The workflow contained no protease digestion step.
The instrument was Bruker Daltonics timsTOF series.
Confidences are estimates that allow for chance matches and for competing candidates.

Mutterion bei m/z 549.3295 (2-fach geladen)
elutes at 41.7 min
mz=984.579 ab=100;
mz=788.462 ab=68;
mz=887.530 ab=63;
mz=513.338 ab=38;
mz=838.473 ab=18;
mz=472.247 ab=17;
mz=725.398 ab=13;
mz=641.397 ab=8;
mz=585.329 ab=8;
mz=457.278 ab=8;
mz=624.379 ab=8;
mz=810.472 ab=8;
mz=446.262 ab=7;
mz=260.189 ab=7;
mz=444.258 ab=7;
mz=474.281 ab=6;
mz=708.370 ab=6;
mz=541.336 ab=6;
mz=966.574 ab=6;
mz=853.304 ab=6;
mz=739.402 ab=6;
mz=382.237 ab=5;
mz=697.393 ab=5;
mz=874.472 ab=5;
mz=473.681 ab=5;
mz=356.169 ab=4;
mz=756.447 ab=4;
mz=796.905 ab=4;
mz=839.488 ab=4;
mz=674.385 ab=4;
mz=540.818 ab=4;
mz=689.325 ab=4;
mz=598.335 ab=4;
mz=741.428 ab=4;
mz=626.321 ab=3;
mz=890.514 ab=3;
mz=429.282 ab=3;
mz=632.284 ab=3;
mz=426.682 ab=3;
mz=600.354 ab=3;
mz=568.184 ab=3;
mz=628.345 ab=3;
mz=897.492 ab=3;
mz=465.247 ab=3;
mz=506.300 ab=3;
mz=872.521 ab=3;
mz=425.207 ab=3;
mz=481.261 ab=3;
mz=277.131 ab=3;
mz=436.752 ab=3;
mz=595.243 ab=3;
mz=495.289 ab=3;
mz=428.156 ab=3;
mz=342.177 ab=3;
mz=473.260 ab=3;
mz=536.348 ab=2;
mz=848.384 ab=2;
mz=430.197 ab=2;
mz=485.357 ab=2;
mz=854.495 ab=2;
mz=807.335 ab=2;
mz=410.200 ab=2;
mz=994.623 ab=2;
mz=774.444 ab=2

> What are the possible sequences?
LPVFQPGVKL
Est. probability: 90%
Other possibilities: none

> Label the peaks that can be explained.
[(260.189, "y2"), (513.338, "y5"), (641.397, "y6"), (788.462, "y7"), (887.530, "y8"), (444.258, "y8²⁺"), (984.579, "y9"), (457.278, "b4"), (585.329, "b5"), (739.402, "b7"), (838.473, "b8"), (966.574, "b9"), (624.379, "y6-NH3"), (429.282, "a4"), (810.472, "a8"), (540.818, "precursor-NH3²⁺"), (382.237, "int. PGVK"), (472.247, "int. PVFQ"), (626.321, "int. PVFQPG"), (839.488, "b8 isotope")]

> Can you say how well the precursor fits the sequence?
Expected m/z 549.3395; deviation -18.2 ppm.

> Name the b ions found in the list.
b4, b5, b7, b8 and b9.

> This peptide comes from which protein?
Exocyst complex component 7 (EXOC7, Q9UPT5), residues 635 to 644.

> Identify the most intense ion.
The ion y9 gives the peak at m/z 984.579; it corresponds to the last 9 residues (PVFQPGVKL), charge 1+.